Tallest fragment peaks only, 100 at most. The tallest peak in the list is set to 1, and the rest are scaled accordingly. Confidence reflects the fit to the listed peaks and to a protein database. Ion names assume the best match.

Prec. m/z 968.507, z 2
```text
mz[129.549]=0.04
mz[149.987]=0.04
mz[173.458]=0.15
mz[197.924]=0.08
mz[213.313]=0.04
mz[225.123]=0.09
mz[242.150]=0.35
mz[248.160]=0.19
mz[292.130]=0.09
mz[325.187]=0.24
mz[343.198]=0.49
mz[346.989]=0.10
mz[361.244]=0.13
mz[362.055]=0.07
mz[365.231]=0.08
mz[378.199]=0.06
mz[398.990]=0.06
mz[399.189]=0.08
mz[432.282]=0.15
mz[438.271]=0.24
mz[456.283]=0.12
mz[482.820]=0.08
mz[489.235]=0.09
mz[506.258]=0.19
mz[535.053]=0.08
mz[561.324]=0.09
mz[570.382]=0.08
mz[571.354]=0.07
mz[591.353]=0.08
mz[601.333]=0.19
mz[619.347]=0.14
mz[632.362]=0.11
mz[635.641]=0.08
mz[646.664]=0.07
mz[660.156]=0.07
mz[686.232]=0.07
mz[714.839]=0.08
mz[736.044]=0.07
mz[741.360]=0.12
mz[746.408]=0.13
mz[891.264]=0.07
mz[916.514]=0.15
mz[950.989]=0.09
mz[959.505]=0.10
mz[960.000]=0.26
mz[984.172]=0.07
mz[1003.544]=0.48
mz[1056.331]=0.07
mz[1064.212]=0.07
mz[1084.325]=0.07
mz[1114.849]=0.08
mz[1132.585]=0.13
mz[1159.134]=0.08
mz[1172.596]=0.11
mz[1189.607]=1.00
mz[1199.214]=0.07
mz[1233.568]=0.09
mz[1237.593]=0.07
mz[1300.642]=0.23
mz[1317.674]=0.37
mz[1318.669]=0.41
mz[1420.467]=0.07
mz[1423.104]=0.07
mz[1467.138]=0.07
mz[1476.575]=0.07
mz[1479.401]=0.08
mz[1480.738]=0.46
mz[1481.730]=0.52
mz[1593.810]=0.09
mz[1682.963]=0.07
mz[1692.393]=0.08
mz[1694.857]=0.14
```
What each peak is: 225.12 = b2-NH3; 242.15 = b2; 248.16 = y2; 292.13 = internal YQ; 325.19 = b3-H2O; 343.20 = b3; 361.24 = y3; 432.28 = y4; 438.27 = b4-H2O; 456.28 = b4; 506.26 = internal QTLY; 561.32 = y5; 591.35 = a5; 601.33 = b5-H2O; 619.35 = b5; 632.36 = y6; 746.41 = y7; 916.51 = y9; 959.51 = precursor-H2O 2+; 960.00 = precursor-NH3 2+; 1003.54 = y10; 1132.59 = y11; 1172.60 = b11-H2O; 1189.61 = y12; 1300.64 = y13-NH3; 1317.67 = y13; 1318.67 = y13 iso1; 1480.74 = y14; 1481.73 = y14 iso1; 1593.81 = y15; 1694.86 = y16
Best hit: LQTLYQGESGLNAEAITK (almost certain)
Modified residues: none; Calculated monoisotopic mass: 1934.9949 Da; Share of listed intensity explained: 71%; Backbone bonds with an ion: 14 of 17; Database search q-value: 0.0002; Protein match: Formate dehydrogenase, major subunit (fdnG, A0A916KLL6); Protein's organism: Dehalococcoides mccartyi; Neutral mass: 1934.999 Da; Order not fixed by the main ion series: L1-Q2, G10-L11, T17-K18

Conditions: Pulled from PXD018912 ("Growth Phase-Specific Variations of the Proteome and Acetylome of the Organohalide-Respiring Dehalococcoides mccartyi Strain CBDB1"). The sample is from Dehalococcoides mccartyi CBDB1. Experimental condition: strain: CBDB1; material: cells; medium: carbonate-buffered synthetic medium with acetate, hydrogen and 1,2,3-trichlorobenzene. Protease used: trypsin.